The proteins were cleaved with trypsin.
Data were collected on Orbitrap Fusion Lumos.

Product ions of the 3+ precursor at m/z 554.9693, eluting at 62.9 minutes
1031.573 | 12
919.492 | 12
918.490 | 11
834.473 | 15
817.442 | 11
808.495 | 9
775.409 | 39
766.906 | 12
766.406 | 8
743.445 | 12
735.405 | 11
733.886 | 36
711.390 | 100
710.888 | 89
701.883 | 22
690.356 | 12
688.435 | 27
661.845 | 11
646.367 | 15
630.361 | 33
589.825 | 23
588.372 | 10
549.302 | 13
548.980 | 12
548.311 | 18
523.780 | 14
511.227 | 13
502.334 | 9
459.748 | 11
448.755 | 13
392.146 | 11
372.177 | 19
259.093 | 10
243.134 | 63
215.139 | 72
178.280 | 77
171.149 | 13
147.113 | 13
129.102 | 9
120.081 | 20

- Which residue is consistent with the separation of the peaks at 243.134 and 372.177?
  Between the peaks lies a gap of 129.043, matching glutamate (E), for which the residue mass is 129.043.

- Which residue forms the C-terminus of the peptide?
  Residue: lysine (K).

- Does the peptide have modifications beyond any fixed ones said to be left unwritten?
  No, none.

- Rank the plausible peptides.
  LEELFDEVSVVQKK
Reliability: very high, 99%

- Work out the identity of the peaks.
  [(120.08, "immonium F"), (129.10, "y1-H2O"), (147.11, "y1"), (215.14, "a2"), (243.13, "b2"), (259.09, "int. EE"), (372.18, "b3"), (392.15, "int. FDE"), (502.33, "y4"), (589.83, "y10^2"), (646.37, "y11^2"), (688.44, "y6"), (701.88, "y12-H2O^2"), (710.89, "y12^2"), (711.39, "y12^2 13C"), (766.41, "y13-H2O^2"), (766.91, "y13-H2O^2 13C"), (775.41, "y13^2"), (1031.57, "y9")]

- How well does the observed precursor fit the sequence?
  Calc. m/z 554.9698, error -0.9 ppm.